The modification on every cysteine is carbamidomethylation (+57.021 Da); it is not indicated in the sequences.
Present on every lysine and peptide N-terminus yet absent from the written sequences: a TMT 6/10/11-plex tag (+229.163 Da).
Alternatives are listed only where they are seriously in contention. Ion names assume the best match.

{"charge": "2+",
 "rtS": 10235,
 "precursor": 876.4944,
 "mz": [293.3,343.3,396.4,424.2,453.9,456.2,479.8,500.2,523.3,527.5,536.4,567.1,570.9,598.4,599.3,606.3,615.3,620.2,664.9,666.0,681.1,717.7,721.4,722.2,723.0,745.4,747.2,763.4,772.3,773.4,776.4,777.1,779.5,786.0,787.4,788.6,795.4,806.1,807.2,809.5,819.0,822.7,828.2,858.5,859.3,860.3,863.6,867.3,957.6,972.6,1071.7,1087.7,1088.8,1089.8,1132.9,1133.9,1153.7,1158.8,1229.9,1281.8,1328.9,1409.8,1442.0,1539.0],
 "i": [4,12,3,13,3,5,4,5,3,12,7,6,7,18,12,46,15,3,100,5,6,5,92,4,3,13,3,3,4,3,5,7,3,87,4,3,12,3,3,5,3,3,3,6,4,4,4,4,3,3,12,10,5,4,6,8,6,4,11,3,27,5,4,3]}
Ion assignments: 424.2 (y3 +LEY), 523.3 (y4 +V), 957.6 (y8), 1153.7 (y10 +PV), 1281.8 (y12 +GA), 1409.8 (y14 +GA), 343.3 (b1 +I), 795.4 (b7), 1071.7 (b9 +YL), 1158.8 (b10 +S), 1229.9 (b11 +A), 1328.9 (b12 +V), 1442.0 (b13 +L), 293.3 (y2-H2O), 776.4 (y7-H2O)
Putative peptide: IGAGAPVYLSAVLEY - very strong
Modifications: only the fixed ones | Molecular formula: C80[13C]4H131N16[15N]O23 | Monoisotopic mass: 1750.9708 Da | Share of listed intensity explained: 18% | Observed mass: 1750.974 Da | Order not shown by the fragments: G2-A3, G4-A5, P6-V7, Y8-L9, E14-Y15

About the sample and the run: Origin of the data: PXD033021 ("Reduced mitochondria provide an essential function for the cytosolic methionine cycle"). Sample species: Paratrimastix pyriformis. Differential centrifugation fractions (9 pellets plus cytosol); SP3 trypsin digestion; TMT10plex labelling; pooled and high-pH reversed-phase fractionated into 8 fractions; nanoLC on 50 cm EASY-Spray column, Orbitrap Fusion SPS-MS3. Sample conditions: material: cells; tmt channels: differential centrifugation subcellular fractions (LOPIT). The proteins underwent trypsin digestion. For these measurements the instrument was Orbitrap Fusion and fragmentation was done by CID. MS2 resolution: low (0.5 m/z tolerance).